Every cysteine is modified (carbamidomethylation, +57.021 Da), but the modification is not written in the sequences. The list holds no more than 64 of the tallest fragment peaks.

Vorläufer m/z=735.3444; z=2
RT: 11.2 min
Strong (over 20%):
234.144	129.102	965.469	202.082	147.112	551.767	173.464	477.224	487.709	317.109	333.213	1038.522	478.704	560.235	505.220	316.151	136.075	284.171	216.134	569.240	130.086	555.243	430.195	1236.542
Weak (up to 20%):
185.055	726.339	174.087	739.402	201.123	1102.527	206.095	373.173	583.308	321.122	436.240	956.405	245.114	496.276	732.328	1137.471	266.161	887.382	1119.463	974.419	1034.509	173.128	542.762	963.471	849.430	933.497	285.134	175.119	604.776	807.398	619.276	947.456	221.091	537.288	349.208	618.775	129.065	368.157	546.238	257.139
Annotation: 147.112 y1, 234.144 y2, 333.213 y3, 496.276 y4, 583.308 y5, 807.398 y7, 965.469 y9, 1102.527 y10, 551.767 y10^2+, 221.091 b2, 368.157 b3, 505.220 b4, 887.382 b8, 974.419 b9, 487.709 b9^2+, 1137.471 b10, 569.240 b10^2+, 1236.542 b11, 618.775 b11^2+, 129.102 y1-H2O, 130.086 y1-NH3, 216.134 y2-H2O, 947.456 y9-H2O, 542.762 y10-H2O^2+, 956.405 b9-H2O, 478.704 b9-H2O^2+, 1119.463 b10-H2O, 560.235 b10-H2O^2+, 477.224 a4, 726.339 prec-H2O^2+, 257.139 internal-FH-CO, 285.134 internal-FH, 136.075 immonium Y, 619.276 b11^2+ isotope
Putative IDs:
1. YGFHGTSHSYVSK: 0.99
Mods: none; Formula: C67H92N18O20; Theoretical neutral mass: 1468.6735 Da; Precursor error: +0.5 ppm; Explained intensity: 61%; Bond coverage: 9 of 12; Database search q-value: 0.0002

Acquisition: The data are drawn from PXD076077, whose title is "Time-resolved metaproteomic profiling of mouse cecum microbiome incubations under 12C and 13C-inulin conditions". The digestion used trypsin. Note that the data were acquired on Orbitrap Fusion with HCD fragmentation.